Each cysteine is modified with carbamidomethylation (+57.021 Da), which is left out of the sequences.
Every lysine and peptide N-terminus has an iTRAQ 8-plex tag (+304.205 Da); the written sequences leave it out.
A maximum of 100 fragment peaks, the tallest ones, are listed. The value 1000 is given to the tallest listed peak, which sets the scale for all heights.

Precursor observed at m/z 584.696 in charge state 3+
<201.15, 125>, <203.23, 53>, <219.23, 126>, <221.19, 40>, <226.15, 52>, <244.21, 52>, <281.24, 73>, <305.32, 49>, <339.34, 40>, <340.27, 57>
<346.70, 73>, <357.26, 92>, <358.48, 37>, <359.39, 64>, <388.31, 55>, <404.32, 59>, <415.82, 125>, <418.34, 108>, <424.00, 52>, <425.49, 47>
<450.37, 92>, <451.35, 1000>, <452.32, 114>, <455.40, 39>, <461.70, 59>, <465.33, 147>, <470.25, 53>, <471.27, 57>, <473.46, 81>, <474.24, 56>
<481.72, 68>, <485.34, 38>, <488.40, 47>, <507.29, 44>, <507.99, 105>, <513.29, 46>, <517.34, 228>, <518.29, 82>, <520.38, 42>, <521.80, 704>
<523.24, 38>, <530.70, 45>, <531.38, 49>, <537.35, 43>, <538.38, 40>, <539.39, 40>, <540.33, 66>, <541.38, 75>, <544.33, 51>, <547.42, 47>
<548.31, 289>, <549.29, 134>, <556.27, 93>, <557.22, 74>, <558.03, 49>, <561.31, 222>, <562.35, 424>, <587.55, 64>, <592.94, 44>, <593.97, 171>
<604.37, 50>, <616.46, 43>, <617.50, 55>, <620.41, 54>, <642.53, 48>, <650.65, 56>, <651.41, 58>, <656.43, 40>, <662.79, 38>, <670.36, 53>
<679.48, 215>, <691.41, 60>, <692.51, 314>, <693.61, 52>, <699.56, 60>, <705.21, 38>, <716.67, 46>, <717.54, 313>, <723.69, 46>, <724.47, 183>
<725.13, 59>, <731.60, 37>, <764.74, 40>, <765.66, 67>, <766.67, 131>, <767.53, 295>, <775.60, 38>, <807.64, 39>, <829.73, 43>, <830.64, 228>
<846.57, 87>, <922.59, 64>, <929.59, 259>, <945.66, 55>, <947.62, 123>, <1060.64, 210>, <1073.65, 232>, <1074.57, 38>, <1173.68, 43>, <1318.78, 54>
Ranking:
#1 LVSIIDQIDK (very high)
PTMs: only the fixed ones
Chemical formula: C65[13C]14H138N18[15N]2O23
Calculated monoisotopic mass: 1751.0654 Da
Matched intensity: 34%
Neutral mass: 1751.066 Da
Fragment matches:
451.35	y1
679.48	y3
807.64	y4
922.59	y5
418.34	b1
517.34	b2
604.37	b3
717.54	b4
830.64	b5
415.82	b5++
945.66	b6
473.46	b6++
1073.65	b7
537.35	b7++
593.97	b8++
651.41	b9++
548.31	y2-H2O
452.32	y1 iso1
549.29	y2-H2O iso1
1074.57	b7 iso1

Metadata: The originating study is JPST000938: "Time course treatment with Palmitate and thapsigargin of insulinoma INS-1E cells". Biological source: Rattus rattus. Recorded for this sample: material: INS-1E insulinoma cells; strain: INS-1E. Proteins were digested with trypsin. The instrument was LTQ Orbitrap Velos, and the fragmentation method was CID. Fragments were measured at unit resolution, so match them within 0.5 m/z.